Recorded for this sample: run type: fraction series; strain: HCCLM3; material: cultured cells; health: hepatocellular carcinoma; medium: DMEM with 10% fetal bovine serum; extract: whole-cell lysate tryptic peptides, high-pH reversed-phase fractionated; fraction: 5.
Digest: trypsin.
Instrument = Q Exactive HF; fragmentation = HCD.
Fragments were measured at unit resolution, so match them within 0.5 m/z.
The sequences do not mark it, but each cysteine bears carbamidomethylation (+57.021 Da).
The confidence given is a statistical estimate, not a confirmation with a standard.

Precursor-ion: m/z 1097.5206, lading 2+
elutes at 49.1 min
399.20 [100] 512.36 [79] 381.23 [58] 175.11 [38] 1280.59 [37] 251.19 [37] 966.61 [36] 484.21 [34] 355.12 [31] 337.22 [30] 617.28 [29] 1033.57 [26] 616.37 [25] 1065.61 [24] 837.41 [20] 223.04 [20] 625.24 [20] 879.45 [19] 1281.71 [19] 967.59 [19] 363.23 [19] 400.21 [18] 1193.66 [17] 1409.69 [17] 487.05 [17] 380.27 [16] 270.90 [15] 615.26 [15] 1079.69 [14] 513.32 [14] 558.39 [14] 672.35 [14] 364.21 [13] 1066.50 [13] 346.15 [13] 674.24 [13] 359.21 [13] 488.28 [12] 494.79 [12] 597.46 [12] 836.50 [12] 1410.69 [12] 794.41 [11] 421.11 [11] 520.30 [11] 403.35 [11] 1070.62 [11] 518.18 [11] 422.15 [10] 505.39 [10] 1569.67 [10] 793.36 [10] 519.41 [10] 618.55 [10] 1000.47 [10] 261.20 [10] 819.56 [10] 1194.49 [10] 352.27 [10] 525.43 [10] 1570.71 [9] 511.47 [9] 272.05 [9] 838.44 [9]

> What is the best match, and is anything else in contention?
CTHLLCESQVSSAYAQAIR
Confidence: very strong, 99%
Competing matches: none

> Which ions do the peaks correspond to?
175.11  y1
359.21  y3
487.05  y4
558.39  y5
879.45  y8
966.61  y9
1065.61  y10
1193.66  y11
1280.59  y12
1409.69  y13
1569.67  y14
399.20  b3
512.36  b4
625.24  b5
381.23  b3-H2O
484.21  y9^2+ or a4
597.46  y11^2+ or a5
400.21  b3 M+1
513.32  b4 M+1
967.59  y9 M+1
1066.50  y10 M+1
1194.49  y11 M+1
1281.71  y12 M+1
1410.69  y13 M+1
1570.71  y14 M+1